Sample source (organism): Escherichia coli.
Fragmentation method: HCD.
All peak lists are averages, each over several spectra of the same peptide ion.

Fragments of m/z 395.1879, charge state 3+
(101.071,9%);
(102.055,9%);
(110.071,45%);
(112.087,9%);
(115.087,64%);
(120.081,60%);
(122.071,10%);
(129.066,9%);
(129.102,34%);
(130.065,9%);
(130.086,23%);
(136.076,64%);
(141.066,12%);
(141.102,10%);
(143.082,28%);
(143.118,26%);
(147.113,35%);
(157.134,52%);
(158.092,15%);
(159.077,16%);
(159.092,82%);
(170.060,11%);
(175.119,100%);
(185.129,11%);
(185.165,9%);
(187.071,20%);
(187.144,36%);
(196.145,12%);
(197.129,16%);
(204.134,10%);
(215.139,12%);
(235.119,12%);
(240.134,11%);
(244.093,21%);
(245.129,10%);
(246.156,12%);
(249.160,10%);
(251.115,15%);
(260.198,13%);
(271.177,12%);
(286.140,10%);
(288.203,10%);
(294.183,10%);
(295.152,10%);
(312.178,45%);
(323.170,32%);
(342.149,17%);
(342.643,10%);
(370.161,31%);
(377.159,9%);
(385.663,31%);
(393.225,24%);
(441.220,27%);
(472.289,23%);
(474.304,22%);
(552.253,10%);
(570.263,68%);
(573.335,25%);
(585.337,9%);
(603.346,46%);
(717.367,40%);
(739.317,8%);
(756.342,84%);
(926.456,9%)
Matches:
  AADGLWEEHR - near certain, 99%
Mods: none
Molecular formula: C51H74N16O17
Monoisotopic mass: 1182.5418 Da
Matched intensity: 43%
Bonds covered: 7 of 9
Taxon: Escherichia coli
Residues whose order the peaks leave open: G4-L5
Labelled peaks: y1 175.12 | y5 756.34 | imm W 159.09 | y4 570.26 | a2 115.09 | y2 312.18 | imm H 110.07 | y5-NH3++ 370.16 | b2 143.08 | y3 441.22 | ADG internal 244.09 | y1-NH3 158.09 | y4-H2O 552.25 | DGL internal 286.14 | y2-NH3 295.15 | imm R-NH3 112.09 | y7 926.46 | imm E 102.06 | y5-NH3 739.32